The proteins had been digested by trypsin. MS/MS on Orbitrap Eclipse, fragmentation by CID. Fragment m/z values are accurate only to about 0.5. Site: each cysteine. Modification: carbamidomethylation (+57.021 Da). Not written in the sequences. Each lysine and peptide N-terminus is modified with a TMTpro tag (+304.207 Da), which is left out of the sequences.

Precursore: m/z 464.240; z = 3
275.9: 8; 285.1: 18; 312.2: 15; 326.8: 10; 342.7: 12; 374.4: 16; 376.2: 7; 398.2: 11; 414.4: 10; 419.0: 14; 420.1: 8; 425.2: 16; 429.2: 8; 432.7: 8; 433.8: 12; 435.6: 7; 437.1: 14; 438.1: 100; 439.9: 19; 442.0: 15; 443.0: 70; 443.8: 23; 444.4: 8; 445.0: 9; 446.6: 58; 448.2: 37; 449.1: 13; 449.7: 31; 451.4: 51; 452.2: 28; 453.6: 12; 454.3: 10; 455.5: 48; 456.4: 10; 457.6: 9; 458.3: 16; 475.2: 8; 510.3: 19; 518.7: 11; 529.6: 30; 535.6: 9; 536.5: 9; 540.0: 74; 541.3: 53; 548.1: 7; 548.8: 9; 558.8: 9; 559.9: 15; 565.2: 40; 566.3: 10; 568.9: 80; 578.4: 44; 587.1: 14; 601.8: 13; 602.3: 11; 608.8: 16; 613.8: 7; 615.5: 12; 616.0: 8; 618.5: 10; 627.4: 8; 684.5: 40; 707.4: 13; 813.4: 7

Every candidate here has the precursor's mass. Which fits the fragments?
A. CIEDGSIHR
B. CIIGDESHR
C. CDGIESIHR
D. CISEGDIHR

Answer: A
b and y ions matched to peaks: 10 for A, 4 for B, 3 for C and 6 for D.

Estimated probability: 0.98
Ion assignments: 285.1 y(5)^2+; 312.2 y(2); 342.7 y(6)^2+; 425.2 y(3); 578.4 b(2); 608.8 b(8)^2+; 684.5 y(6); 707.4 b(3); 813.4 y(7)